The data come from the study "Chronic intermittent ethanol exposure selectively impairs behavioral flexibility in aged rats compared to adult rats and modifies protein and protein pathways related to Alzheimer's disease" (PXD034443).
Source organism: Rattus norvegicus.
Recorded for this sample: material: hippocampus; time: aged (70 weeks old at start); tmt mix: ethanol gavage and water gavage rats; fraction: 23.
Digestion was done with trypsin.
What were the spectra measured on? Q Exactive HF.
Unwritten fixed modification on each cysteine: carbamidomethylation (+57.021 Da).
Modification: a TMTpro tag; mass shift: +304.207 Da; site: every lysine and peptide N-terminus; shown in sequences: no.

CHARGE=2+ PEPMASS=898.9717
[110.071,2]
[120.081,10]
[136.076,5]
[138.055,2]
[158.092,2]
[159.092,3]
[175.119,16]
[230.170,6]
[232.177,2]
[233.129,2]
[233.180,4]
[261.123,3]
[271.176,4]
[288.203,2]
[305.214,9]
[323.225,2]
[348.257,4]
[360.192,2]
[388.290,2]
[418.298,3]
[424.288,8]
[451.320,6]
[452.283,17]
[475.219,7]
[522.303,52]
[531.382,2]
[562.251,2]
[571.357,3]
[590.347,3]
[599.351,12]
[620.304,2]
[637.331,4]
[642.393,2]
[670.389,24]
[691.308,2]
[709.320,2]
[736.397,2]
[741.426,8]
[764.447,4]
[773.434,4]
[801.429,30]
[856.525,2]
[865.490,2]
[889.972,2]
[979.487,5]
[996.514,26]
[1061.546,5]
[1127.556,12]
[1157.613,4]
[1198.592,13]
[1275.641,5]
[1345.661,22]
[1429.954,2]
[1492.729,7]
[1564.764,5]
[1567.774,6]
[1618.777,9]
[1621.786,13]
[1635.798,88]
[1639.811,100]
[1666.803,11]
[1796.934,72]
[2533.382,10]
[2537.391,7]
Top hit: FFAMPYVDSFIR
Conf.: 99%
PTMs: only the fixed ones
Molecular formula: C81[13C]7H126N16[15N]2O20S
Calculated mass: 1795.9292 Da
Intensity explained: 55%
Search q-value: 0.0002
From protein: Large ribosomal subunit protein uL29m (Mrpl47, F7EW23)
Species: Rattus norvegicus
Order not fixed by the main ion series: P5-Y6, S9-F10
Fragment assignments: [(175.119, "y1"), (288.203, "y2"), (522.303, "y4"), (637.331, "y5"), (736.397, "y6"), (996.514, "y8"), (1127.556, "y9"), (1198.592, "y10"), (1345.661, "y11"), (452.283, "b1"), (599.351, "b2"), (670.389, "b3"), (801.429, "b4"), (1061.546, "b6"), (1275.641, "b8"), (158.092, "y1-NH3"), (271.176, "y2-NH3"), (620.304, "y5-NH3"), (360.192, "y6-NH3++"), (979.487, "y8-NH3"), (424.288, "a1"), (571.357, "a2"), (642.393, "a3"), (773.434, "a4"), (889.972, "precursor-H2O++"), (1796.934, "precursor"), (233.129, "int PY-CO"), (261.123, "int PY"), (475.219, "int PYVD"), (562.251, "int PYVDS"), (709.320, "int PYVDSF"), (120.081, "imm. F"), (136.076, "imm. Y"), (305.214, "cleaved tag")]